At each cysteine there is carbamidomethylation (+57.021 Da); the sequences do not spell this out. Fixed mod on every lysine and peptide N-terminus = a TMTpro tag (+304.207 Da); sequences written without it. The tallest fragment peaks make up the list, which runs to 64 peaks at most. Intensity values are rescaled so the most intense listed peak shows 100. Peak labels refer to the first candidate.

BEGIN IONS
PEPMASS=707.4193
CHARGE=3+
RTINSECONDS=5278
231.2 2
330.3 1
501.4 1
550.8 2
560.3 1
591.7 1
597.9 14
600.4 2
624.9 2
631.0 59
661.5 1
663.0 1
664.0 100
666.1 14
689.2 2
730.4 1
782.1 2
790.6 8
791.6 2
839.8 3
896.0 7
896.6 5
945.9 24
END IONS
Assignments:
- b13^2, 945.9
- y10^2, 666.1
- b5, 790.6
- b12^2, 896.0
- b11^2, 839.8
- y2, 231.2
- b5 isotope, 791.6
Top candidate: VGSLEPGKDADIVVL, 0.50; VGSLEPGKDADLVVL, 0.50
The sequence fits with Ile and with Leu.

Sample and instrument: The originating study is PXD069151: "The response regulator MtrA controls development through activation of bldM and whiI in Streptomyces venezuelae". The sample originates from Streptomyces venezuelae. Mycelium from 5-day agar colonies lysed (SDS, French press, boiling), methanol/chloroform precipitated, trypsin digested, TMT16plex (12 channels) labelled, pooled, high-pH reversed-phase fractionated, analysed on Orbitrap Eclipse with RTS. Digest: trypsin. The measurements used Orbitrap Eclipse as the mass spectrometer and CID for fragmentation. Fragment masses are of low resolution, good to about 0.5 m/z.